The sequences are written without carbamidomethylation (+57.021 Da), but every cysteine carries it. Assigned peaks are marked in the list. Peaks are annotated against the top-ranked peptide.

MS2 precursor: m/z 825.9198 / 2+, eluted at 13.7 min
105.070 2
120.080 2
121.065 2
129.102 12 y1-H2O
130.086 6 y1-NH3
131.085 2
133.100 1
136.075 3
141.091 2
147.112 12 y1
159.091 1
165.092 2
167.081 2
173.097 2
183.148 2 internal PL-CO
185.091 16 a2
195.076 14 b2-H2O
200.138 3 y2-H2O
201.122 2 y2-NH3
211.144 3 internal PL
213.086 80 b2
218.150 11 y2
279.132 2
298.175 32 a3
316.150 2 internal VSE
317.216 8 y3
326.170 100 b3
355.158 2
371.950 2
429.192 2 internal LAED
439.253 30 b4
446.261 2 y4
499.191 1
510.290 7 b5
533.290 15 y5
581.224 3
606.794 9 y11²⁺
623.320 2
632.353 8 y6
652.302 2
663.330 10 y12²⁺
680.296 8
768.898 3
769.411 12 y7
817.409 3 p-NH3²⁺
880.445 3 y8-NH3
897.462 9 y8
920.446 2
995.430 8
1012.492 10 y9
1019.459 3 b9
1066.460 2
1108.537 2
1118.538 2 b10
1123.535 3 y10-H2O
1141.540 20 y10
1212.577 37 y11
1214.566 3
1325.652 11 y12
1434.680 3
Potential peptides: {"(+27.99)-SPLLAEDQHVSEVAK": 0.85}
Precursor error: -0.6 ppm | Matched intensity: 89% | Bond coverage: 13 of 14 | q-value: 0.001 | Protein match: Vacuolar proton translocating ATPase 100 kDa subunit (vatM, Q54E04) | Organism: Dictyostelium discoideum | Neutral mass: 1649.825 Da

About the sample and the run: The study covers Dictyostelium discoideum and Salmonella enterica subsp. enterica serovar Typhimurium str. 14028S. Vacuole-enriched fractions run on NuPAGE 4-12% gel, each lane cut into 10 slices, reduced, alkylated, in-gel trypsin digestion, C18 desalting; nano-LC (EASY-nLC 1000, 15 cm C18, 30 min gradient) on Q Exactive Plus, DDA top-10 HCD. Conditions of this sample: fraction: gel slice 2. Proteolytic enzyme: trypsin. The fragmentation method was HCD.